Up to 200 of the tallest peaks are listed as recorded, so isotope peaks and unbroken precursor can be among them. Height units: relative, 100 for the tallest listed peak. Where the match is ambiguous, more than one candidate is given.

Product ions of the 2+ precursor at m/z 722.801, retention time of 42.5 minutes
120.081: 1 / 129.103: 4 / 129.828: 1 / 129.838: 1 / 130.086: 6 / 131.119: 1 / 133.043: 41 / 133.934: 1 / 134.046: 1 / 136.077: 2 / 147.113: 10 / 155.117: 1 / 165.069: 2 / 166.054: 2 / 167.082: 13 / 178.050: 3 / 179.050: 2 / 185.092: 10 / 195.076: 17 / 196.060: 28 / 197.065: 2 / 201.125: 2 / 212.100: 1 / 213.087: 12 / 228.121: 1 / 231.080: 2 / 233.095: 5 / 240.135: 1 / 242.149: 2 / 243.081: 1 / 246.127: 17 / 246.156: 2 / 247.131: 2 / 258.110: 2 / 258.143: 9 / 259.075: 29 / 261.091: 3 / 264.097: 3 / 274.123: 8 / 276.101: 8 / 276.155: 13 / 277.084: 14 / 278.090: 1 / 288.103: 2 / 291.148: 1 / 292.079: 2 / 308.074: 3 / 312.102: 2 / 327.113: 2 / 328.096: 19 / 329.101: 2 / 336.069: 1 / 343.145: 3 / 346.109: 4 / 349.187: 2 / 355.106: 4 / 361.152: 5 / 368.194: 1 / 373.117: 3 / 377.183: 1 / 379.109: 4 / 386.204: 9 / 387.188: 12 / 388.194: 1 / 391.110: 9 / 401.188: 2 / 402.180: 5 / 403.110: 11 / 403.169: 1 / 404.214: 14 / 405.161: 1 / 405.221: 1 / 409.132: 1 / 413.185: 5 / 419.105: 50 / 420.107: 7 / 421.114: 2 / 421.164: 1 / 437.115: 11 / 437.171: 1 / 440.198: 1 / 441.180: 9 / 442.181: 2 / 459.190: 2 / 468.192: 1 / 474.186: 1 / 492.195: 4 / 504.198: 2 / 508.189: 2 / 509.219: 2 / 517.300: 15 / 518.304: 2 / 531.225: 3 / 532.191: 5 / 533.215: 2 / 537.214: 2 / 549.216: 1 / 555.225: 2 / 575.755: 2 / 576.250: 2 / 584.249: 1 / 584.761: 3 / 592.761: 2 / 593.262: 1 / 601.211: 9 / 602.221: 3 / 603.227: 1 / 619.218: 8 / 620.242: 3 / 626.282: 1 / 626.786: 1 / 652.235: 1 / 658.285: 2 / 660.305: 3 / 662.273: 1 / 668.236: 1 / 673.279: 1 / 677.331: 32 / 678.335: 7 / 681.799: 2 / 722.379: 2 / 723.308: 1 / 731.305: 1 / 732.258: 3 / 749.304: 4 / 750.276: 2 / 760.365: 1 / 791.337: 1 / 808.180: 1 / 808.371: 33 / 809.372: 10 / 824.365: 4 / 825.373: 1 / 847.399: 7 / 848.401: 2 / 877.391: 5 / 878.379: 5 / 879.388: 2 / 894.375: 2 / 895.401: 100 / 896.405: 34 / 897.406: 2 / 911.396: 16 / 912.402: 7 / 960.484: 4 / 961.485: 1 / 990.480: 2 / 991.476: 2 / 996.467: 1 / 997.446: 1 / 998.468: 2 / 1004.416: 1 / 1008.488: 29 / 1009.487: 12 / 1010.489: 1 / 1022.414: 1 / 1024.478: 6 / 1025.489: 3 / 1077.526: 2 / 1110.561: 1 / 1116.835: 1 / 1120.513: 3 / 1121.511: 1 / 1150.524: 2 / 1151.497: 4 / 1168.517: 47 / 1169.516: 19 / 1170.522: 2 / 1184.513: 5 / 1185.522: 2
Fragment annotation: 147.113 y1 +K; 276.155 y2 +E; 404.214 y3 +Q; 517.300 y4 +L; 677.331 y5 +C[+57.0215]; 808.371 y6 +M; 895.401 y7 +S; 1008.488 y8 +L; 1168.517 y9 +C[+57.0215]; 584.761 y9++; 658.285 y10++ +M[+15.9949]; 277.084 b2 +EM[+15.9949]; 437.115 b3 +C[+57.0215]; 129.103 y1-H2O; 130.086 y1-NH3; 258.143 y2-H2O; 386.204 y3-H2O; 387.188 y3-NH3; 660.305 y5-NH3; 791.337 y6-NH3; 877.391 y7-H2O; 878.379 y7-NH3; 990.480 y8-H2O; 1151.497 y9-NH3; 575.755 y9-H2O++; 576.250 y9-NH3++; 626.282 y10-CH4SO++; 213.087 b2-CH4SO; 259.075 b2-H2O; 373.117 b3-CH4SO; 419.105 b3-H2O; 532.191 b4-H2O; 619.218 b5-H2O; 201.125 int(LS); 242.149 int(LQ); 246.127 int(C[+57.0215]L-CO); 258.110 int(QE); 274.123 int(C[+57.0215]L); 292.079 int(MC[+57.0215]); 308.074 int(M[+15.9949]C[+57.0215]); 343.145 int(C[+57.0215]LS-H2O); 361.152 int(C[+57.0215]LS); 379.109 int(SMC[+57.0215]); 402.180 int(C[+57.0215]LQ); 405.161 int(MC[+57.0215]L); 492.195 int(C[+57.0215]LSM); 508.189 int(M[+15.9949]C[+57.0215]LS); 531.225 int(C[+57.0215]LQE); 133.043 immonium C(cam); 134.046 immonium C(cam) isotope; 247.131 int(C[+57.0215]L-CO) isotope; 278.090 b2 isotope; 388.194 y3-NH3 isotope; 420.107 b3-H2O isotope; 518.304 y4 isotope; 626.786 y10-CH4SO++ isotope; 678.335 y5 isotope; 809.372 y6 isotope; 879.388 y7-NH3 isotope; 896.405 y7 isotope; 897.406 y7 2nd isotope; 1009.487 y8 isotope; 1010.489 y8 2nd isotope; 1169.516 y9 isotope; 1170.522 y9 2nd isotope
Sequence: EM[+15.9949]C[+57.0215]LSMC[+57.0215]LQEK
Confidence: 0.99
Alternatives: -
Mods: oxidation on M2, carbamidomethylation on C3 and carbamidomethylation on C7; Formula: C56H97N15O21S4; Neutral mass: 1443.587 Da; Residues whose order the peaks leave open: none

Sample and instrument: The study covers Lathyrus oleraceus and Aspergillus oryzae RIB40. Sample details: material: aqueous extract of colonized pea; time: 7 days; medium: whole yellow pea (solid-state fermentation). Protein cleavage by trypsin. Instrument: Orbitrap Exploris 480.